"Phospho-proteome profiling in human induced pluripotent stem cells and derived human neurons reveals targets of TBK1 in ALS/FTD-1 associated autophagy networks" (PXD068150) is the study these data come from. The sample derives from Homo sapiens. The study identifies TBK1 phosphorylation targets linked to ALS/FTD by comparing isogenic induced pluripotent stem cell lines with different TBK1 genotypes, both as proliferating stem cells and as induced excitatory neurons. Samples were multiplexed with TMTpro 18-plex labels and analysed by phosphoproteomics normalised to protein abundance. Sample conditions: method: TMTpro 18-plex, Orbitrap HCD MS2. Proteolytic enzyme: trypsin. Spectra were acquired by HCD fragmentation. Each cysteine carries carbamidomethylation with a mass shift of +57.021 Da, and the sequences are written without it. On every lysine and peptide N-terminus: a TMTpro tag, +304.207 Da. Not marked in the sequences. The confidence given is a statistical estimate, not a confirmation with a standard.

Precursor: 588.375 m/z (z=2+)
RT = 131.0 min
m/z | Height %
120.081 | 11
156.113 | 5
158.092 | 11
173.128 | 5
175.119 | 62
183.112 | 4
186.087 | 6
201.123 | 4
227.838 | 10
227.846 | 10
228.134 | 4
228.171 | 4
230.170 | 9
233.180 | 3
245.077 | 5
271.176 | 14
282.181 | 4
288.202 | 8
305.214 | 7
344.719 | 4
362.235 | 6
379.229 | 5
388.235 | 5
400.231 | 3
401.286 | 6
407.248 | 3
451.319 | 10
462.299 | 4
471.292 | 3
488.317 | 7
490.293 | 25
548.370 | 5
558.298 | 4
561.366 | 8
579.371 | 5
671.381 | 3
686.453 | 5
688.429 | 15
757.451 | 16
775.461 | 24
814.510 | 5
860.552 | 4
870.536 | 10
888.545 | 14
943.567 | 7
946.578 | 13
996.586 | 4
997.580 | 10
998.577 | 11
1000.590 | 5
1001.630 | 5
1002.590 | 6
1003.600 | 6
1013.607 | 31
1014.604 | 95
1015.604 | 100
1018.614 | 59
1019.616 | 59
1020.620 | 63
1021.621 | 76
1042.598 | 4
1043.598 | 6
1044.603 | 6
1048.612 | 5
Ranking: {"GQVVSLIR": 0.99}
PTMs: only the fixed ones | Monoisotopic mass: 1174.7358 Da | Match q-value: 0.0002 | Source protein: Calpain-1 catalytic subunit (CAPN1, P07384) | Protein positions: 286-293 | Measured neutral mass: 1174.735 Da | Stretches of unproven order: none
Ions assigned: y1-NH3 = 158.092, y1 = 175.119, y2-NH3 = 271.176, y2 = 288.202, cleaved tag = 305.214, b1 = 362.235, y3 = 401.286, a2 = 462.299, y4-NH3 = 471.292, y4 = 488.317, b2 = 490.293, a3 = 561.366, p-H2O^2 = 579.371, y6 = 686.453, b4 = 688.429, b5-H2O = 757.451, b5 = 775.461, y7 = 814.510, a6 = 860.552, b6-H2O = 870.536, b6 = 888.545, b7 = 1001.630